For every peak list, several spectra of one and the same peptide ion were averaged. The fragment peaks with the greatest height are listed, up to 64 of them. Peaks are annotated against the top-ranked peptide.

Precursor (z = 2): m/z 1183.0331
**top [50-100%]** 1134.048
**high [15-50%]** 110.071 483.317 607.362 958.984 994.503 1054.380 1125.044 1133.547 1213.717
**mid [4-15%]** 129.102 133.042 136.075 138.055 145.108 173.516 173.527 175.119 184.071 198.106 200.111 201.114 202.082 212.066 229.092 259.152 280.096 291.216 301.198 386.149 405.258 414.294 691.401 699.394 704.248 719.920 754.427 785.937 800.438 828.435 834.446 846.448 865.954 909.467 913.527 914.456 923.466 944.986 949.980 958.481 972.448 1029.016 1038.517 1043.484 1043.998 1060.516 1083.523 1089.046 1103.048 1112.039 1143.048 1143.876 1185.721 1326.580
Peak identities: y2 +C[Carbamidomethyl]T at 280.096, y10 at 1054.380, y11 +K[iTRAQ4plex] at 1326.580, b2 +[iTRAQ4plex]-RL at 414.294, b14^2+ at 972.448, b16^2+ +AA at 1043.484, b3-98 at 483.317, b5-98 at 699.394, b6-98 at 828.435, b8-98 at 1213.717, b10-98^2+ at 691.401, b11-98^2+ at 719.920, b14-98^2+ at 923.466, b15-98^2+ at 958.984, b16-98^2+ at 994.503, precursor-98^2+ at 1134.048, internal PAGC[Carbamidomethyl] at 386.149, imm C(cam) at 133.042, whole tag at 145.108, b16^2+ 13C at 1043.998
Ranking: {"[iTRAQ4plex]-RLS[Phospho]SEEIK[iTRAQ4plex]PAGC[Carbamidomethyl]C[Carbamidomethyl]SAAC[Carbamidomethyl]T": 0.70, "[iTRAQ4plex]-RLSS[Phospho]EEIK[iTRAQ4plex]PAGC[Carbamidomethyl]C[Carbamidomethyl]SAAC[Carbamidomethyl]T": 0.25}

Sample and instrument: The biological source of the sample is Plasmodium falciparum. Which fragmentation method? HCD.